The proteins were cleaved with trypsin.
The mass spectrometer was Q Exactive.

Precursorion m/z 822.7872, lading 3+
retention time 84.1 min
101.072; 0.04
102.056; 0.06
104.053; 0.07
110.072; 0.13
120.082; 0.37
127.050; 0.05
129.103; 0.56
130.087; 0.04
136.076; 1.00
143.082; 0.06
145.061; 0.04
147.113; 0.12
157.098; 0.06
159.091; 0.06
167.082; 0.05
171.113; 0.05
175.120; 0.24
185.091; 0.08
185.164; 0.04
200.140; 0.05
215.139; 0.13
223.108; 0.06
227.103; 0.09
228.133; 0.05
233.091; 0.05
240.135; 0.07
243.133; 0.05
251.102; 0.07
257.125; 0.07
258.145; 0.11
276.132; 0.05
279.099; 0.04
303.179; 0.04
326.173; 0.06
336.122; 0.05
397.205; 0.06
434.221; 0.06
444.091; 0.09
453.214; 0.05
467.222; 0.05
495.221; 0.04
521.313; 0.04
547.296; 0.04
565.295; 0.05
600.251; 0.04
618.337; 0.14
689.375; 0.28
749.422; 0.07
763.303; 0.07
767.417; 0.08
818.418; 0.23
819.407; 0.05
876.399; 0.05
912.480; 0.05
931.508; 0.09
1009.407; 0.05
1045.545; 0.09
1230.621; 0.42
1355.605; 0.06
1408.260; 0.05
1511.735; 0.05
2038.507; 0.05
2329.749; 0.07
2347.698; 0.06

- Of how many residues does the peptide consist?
  Residue count: 23.

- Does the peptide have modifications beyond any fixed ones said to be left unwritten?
  The answer is no.

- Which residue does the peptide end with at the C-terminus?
  R (arginine).

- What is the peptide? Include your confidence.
  #1 EIKAPEVIGSLVGQNLEAALMQR: confident

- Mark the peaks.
    175.120 y1
  303.179 y2
  434.221 y3
  547.296 y4
  618.337 y5
  689.375 y6
  818.418 y7
  931.508 y8
  1045.545 y9
  1230.621 y11
  243.133 b2
  767.417 b7
  521.313 b5-H2O
  326.173 b6-NH3++
  749.422 b7-H2O
  102.056 a1
  215.139 a2
  240.135 int. IGS-H2O
  258.145 int. IGS
  397.205 int. APEV
  101.072 immonium Q
  104.053 immonium M

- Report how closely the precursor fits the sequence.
  Compared with the calculated m/z (822.7843), the error amounts to +3.5 ppm.